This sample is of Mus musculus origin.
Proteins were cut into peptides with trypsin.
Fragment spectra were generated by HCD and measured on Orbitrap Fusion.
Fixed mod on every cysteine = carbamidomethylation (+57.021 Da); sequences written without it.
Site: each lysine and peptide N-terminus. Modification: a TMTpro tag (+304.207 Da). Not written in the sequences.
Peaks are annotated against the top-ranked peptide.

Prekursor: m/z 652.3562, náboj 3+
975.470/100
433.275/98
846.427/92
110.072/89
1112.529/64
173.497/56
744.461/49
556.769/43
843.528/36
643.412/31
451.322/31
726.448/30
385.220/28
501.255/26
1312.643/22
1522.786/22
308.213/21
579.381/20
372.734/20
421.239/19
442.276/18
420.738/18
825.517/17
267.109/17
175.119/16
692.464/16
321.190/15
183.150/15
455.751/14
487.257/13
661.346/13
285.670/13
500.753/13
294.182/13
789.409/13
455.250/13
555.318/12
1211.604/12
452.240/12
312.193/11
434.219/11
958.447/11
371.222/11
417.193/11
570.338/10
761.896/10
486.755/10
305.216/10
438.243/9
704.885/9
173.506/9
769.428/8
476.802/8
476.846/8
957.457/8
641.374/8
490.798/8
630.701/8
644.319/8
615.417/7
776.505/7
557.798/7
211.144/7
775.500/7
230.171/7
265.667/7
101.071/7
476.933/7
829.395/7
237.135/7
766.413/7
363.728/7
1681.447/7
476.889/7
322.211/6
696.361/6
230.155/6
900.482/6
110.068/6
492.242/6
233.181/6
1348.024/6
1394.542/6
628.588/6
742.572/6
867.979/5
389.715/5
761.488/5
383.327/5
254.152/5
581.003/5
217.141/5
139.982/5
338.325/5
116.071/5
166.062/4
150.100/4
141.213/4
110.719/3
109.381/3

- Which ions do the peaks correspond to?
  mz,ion
175.12,y1 +R
434.22,y3 +CV
661.35,y5 +NI
789.41,y6 +Q
846.43,y7 +G
975.47,y8 +E
1112.53,y9 +H
556.77,y9^2
1211.60,y10 +V
1312.64,y11 +T
1522.79,y13 +PI
761.90,y13^2
433.28,b1 +Q
643.41,b3 +PI
744.46,b4 +T
843.53,b5 +V
490.80,b6^2 +H
555.32,b7^2 +E
704.89,b10^2 +GQN
417.19,y3-NH3
644.32,y5-NH3
829.40,y7-NH3
957.46,y8-H2O
958.45,y8-NH3
726.45,b4-H2O
825.52,b5-H2O
696.36,b10-NH3^2
615.42,a3
183.15,int PI-CO
211.14,int PI
237.14,int VH
267.11,int HE
294.18,int PIT-H2O
312.19,int PIT
101.07,immonium Q
110.07,immonium H
305.22,tag ion

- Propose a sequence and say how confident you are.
  QPITVHEGQNICVR
Reliability: confident, 99%

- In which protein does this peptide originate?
  Protein arginine N-methyltransferase 5 (Prmt5, Q8CIG8), residues 588 to 601.

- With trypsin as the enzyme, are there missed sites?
  No.

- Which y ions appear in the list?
  y1, y3, y5, y6, y7, y8, y9, y10, y11 and y13.

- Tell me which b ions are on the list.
  b1, b3, b4, b5, b6, b7 and b10.